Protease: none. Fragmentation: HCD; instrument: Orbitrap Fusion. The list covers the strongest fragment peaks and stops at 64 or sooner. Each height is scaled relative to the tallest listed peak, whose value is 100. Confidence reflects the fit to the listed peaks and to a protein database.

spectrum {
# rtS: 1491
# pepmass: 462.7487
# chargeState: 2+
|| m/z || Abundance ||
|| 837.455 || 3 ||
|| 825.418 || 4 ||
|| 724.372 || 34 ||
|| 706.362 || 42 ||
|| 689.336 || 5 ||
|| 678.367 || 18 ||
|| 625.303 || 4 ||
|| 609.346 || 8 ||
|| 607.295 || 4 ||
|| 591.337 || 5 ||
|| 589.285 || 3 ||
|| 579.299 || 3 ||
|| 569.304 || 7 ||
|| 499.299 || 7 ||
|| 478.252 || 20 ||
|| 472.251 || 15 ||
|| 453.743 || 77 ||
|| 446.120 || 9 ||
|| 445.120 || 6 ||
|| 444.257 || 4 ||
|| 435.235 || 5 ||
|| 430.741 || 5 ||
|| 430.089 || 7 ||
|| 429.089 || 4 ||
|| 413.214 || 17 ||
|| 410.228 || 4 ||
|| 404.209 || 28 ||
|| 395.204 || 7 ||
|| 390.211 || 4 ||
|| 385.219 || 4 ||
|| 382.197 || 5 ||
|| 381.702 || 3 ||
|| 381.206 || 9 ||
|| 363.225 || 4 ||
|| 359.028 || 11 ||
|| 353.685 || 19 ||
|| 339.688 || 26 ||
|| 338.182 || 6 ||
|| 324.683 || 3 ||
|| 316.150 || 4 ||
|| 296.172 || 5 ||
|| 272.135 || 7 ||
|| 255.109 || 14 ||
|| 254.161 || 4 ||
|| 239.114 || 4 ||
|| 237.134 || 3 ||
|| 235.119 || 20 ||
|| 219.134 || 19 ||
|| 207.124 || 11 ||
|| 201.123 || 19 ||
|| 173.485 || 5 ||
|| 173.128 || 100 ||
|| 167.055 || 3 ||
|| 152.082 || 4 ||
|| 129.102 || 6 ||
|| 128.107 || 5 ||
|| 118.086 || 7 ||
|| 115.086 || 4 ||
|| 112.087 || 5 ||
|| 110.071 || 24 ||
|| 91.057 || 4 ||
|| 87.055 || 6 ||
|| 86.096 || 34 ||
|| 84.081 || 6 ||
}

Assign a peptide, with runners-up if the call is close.
#1 SLDRPHTV - 99%

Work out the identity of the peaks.
173.128: a2; 453.743: prec-H2O^2; 706.362: b6; 724.372: y6; 86.096: immonium L/I; 404.209: b7^2; 110.071: immonium H; 235.119: PH internal; 353.685: b6^2; 219.134: y2; 201.123: b2; 678.367: a6; 472.251: b4; 207.124: PH-CO internal; 609.346: y5; 569.304: b5; 272.135: DR internal; 118.086: y1; 395.204: b7-H2O^2; 338.182: y3-H2O; 296.172: y5-H2O^2; 591.337: y5-H2O; 435.235: y4-H2O; 112.087: immonium R-NH3; 689.336: b6-NH3; 316.150: b3; 254.161: RP internal; 385.219: LDR internal; 410.228: y7-H2O^2; 239.114: HT internal; 444.257: a4; 837.455: y7

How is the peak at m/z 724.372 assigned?
Peak at m/z 724.372, assigned y6: the last 6 residues (DRPHTV), charge 1+.

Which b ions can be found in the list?
b2, b3, b4, b5, b6 and b7.

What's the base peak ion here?
The ion a2 accounts for m/z 173.128: the first 2 residues (SL), charge 1+, minus CO.

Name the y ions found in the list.
y1, y2, y5, y6 and y7.